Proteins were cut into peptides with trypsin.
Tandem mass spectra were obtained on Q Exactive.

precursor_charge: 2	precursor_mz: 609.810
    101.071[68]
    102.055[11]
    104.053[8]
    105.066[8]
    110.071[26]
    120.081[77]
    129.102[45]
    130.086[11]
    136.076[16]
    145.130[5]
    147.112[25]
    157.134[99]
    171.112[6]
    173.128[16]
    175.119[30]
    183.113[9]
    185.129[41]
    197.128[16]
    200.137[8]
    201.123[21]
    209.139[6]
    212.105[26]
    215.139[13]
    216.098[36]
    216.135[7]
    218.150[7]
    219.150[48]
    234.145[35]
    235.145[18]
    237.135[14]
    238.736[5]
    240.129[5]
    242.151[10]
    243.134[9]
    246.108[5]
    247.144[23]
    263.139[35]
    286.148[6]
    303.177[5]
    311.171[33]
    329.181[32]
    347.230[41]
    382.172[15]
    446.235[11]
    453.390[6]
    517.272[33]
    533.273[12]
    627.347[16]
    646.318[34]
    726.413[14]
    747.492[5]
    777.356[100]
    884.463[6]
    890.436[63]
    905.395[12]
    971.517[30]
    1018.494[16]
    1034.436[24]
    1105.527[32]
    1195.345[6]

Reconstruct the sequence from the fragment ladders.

The precursor, m/z 609.810 with charge state 2+, has neutral mass 1217.605 Da.

We read the y series from the C-terminus, starting from water plus a proton (19.018):
y1 175.119: +156.101 = R
y2 303.177: +128.058 = Q
y3 446.235: +143.058 = E(+14.02)
y4 517.272: +71.037 = A
y5 646.318: +129.046 = E
y6 777.356: +131.038 = M
y7 890.436: +113.080 = L/I
y8 1018.494: +128.058 = Q
y9 1105.527: +87.033 = S
From the final y ion to the full peptide (MH+): 113.09 = L/I

b ladder (N-terminus first), start = proton (1.007):
b2 201.123: +200.116 = a mass that would fit L/I + S, or T + V
b3 329.181: +128.058 = Q

Spectrum assigned to ISQLMEAE[Methyl]QR (calc. 1217.607 Da). Telling L from I takes more than these masses.

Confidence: good, 90%
Assignments: y6 at 777.36 | Imm-Q at 101.07 | y7 at 890.44 | y5 at 646.32 | b3-18 at 311.17 | y4 at 517.27 | b3 at 329.18 | y9 at 1105.53 | y1 at 175.12 | b2 at 201.12 | y8 at 1018.49 | a2 at 173.13 | Imm-E at 102.06 | y3 at 446.24 | b2-18 at 183.11 | Imm-M at 104.05 | y2-17 at 286.15 | y2 at 303.18